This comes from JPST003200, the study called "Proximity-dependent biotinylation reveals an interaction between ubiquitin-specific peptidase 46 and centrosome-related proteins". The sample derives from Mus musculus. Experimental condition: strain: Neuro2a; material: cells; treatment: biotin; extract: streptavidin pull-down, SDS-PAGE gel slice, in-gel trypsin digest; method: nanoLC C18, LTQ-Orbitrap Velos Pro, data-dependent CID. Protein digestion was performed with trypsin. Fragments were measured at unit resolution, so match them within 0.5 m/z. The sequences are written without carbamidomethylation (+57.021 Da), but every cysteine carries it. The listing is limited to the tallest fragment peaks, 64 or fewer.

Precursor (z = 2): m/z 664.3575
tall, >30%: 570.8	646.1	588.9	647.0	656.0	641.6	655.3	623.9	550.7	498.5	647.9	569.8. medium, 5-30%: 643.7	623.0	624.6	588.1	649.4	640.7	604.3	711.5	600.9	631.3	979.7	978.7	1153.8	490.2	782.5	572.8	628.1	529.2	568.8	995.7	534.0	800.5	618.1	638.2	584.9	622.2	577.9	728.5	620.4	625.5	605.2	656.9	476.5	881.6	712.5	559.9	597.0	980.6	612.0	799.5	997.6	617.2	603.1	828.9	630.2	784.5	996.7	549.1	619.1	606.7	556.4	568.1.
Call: SSSAPVASPNVRR
Chance of being right: 0.99
Modifications: none
Elemental formula: C54H94N20O19
Precursor error: +0.0 ppm
Cleavages seen: 7 of 12
Measured neutral mass: 1326.700 Da
Order not shown by the fragments: P5-V6, N10-V11
Identified fragments:
498.5,y9^2+
534.0,y10^2+
624.6,y5-NH3
625.5,y5-NH3 iso1
641.6,y5
655.3,parent-H2O^2+
728.5,y6
784.5,b9
799.5,y7
881.6,b10-NH3 or y8-NH3
978.7,y9-NH3
979.7,b11-H2O
995.7,y9
996.7,y9 iso1
997.6,b11
1153.8,y11 or b12